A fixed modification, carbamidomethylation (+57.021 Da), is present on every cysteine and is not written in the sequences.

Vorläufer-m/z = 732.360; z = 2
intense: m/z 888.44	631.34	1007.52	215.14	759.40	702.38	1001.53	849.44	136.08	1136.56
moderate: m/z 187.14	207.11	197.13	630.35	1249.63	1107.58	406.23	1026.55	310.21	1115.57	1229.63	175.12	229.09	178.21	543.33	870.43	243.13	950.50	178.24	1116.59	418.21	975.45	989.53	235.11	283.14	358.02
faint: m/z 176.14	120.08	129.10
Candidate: YANNLEELVNER (99%)
Modified residues: none
Share of listed intensity explained: 37%
Cleavages seen: 8 of 11
From protein: Guanylate cyclase (LOC113504622, A0A7E5WPZ2)
Location: 851-862
Observed mass: 1462.705 Da
Labelled peaks:
136.08 → imm(Y)
175.12 → y1
207.11 → a2
235.11 → b2
418.21 → y3
630.35 → y5
759.40 → y6
870.43 → y7-H2O
888.44 → y7
1001.53 → y8
1115.57 → y9
1229.63 → y10

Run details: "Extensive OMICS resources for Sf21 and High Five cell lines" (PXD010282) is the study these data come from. The study's record names Spodoptera frugiperda and Trichoplusia ni. Peptides were generated by digestion with trypsin. Peaks come from MaxQuant's processed lists, in which most multiply charged fragments are given as 1+.